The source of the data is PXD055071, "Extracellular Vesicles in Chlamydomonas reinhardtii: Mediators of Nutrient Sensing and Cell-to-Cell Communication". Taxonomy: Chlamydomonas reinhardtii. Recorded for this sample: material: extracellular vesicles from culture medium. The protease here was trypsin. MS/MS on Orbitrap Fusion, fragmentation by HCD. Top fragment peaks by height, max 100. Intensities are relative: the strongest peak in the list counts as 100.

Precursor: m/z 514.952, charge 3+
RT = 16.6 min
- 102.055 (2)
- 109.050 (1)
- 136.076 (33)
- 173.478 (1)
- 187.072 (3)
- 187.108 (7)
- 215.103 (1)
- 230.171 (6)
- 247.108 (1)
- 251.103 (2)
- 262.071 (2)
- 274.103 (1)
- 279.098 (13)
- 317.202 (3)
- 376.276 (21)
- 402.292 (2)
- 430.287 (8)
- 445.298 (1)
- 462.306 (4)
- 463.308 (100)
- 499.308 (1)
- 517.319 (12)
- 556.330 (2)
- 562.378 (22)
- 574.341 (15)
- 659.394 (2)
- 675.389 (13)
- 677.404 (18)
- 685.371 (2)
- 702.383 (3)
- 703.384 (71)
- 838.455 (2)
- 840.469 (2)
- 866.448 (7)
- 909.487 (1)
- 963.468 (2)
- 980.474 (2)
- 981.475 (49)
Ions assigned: 376.276 -> y1 +K(+229.16) | 463.308 -> y2 +S | 562.378 -> y3 +V | 677.404 -> y4 +D | 840.469 -> y5 +Y | 317.202 -> b1 +(+229.16)-S | 430.287 -> b2 +I | 517.319 -> b3 +S | 574.341 -> b4 +G | 703.384 -> b5 +E | 866.448 -> b6 +Y | 981.475 -> b7 +D | 445.298 -> y2-H2O | 659.394 -> y4-H2O | 499.308 -> b3-H2O | 556.330 -> b4-H2O | 685.371 -> b5-H2O | 963.468 -> b7-H2O | 402.292 -> a2 | 675.389 -> a5 | 838.455 -> a6 | 187.072 -> int GE | 187.108 -> int VS | 215.103 -> int DV | 251.103 -> int YD-CO | 274.103 -> int SGE | 279.098 -> int YD | 102.055 -> Imm-E | 136.076 -> Imm-Y | 230.171 -> tag ion
What it could be: {"(+229.16)-SISGEYDVSK(+229.16)": 0.99}
Mods: a TMT 6/10/11-plex tag on the N-terminus and a TMT 6/10/11-plex tag on K10; Matched intensity: 96%; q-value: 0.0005; Observed mass: 1541.834 Da